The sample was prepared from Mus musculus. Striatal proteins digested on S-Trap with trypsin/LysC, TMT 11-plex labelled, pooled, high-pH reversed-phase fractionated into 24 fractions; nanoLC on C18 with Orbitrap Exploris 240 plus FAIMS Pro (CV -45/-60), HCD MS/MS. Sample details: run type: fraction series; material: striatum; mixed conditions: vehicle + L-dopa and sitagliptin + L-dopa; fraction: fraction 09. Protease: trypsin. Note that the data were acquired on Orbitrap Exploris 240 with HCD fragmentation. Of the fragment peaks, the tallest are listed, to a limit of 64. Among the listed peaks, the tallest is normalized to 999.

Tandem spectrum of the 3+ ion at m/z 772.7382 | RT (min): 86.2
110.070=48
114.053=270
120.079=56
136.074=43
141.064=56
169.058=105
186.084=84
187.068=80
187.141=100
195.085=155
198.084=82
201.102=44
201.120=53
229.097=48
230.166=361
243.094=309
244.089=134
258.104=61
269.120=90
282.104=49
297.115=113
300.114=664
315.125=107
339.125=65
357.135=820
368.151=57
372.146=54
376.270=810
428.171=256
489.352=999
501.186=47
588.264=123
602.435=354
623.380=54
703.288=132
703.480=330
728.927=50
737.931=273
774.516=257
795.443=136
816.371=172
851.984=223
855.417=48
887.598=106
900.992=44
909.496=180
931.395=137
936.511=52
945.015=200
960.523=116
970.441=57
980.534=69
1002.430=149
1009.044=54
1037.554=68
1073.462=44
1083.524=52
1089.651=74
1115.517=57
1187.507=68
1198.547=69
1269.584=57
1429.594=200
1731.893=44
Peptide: (ac)-AEGGAADLDTQRSDIATLLK(tmt) 99%
Mods: acetylation on the N-terminus and a TMT 6/10/11-plex tag on K20
Precursor mass error: -10.5 ppm
Explained intensity: 76%
Backbone bonds with an ion: 17 of 19
Neutral mass: 2315.193 Da
Order taken from the database: T10-Q11, S13-D14
Assigned peaks: y2 = 489.352, b4 = 357.135, y1 = 376.270, b3 = 300.114, cleaved tag = 230.166, y3 = 602.435, y4 = 703.480, b2 = 243.094, y11(2+) = 737.931, b1 = 114.053, y5 = 774.516, b5 = 428.171, y13(2+) = 851.984, b14 = 1429.594, y15(2+) = 945.015, y14(2+) = 909.496, y12(2+) = 795.443, internal-EGG = 244.089, internal-EGGA = 315.125, y6 = 887.598, internal-EG-18 = 169.058, internal-GGA = 186.084, internal-EG = 187.068, y8 = 1089.651, y16(2+) = 980.534, y18(2+) = 1037.554, b4-18 = 339.125, internal-AAD = 258.104, y9(2+) = 623.380, y17(2+) = 1009.044, y11-18(2+) = 728.927, b3-18 = 282.104, y14-17(2+) = 900.992